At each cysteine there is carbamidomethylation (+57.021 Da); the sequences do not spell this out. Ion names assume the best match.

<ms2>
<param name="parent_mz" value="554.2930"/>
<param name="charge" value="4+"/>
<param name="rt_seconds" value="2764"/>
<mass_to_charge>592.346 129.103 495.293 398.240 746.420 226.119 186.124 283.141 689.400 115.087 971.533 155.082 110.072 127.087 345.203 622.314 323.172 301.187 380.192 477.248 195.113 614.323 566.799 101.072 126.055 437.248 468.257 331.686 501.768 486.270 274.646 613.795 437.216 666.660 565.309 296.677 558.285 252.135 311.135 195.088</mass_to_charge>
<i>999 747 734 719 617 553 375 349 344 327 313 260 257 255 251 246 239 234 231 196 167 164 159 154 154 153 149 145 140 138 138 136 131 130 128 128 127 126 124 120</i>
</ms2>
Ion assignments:
ion	m/z
y3 +PGK	301.187
y4 +P	398.240
y5 +P	495.293
y6 +P	592.346
y6(2+)	296.677
y7 +P	689.400
y7(2+)	345.203
y8 +G	746.420
y10 +PQ	971.533
y10(2+)	486.270
b2 +GK	186.124
b5 +PQG	468.257
b6 +P	565.309
b7(2+) +P	331.686
b12(2+)	558.285
b13(2+) +Q	622.314
y1-H2O	129.103
b5-NH3(2+)	226.119
b6-NH3(2+)	274.646
b7-NH3(2+)	323.172
b13-NH3(2+)	613.795
int. GP-CO	127.087
int. GP	155.082
int. PP	195.113
int. GPP	252.135
int. PQG	283.141
int. PQGP	380.192
int. PPQGG	437.216
int. PQGPP	477.248
Q immonium	101.072
Sequences that fit: {"GKPQGPPPQGGNQPQGPPPPPGK": "very strong"}
Calculated monoisotopic mass: 2213.1341 Da
Matched intensity: 84%
Bond coverage: 12 of 22
Neutral mass: 2213.143 Da

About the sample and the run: Organism of origin: Homo sapiens. Sample details: material: stimulated saliva; extract: LysC and trypsin digest; method: nano-LC C18 reversed phase, Q Exactive HF, top12 DDA HCD. Fragmentation technique: HCD.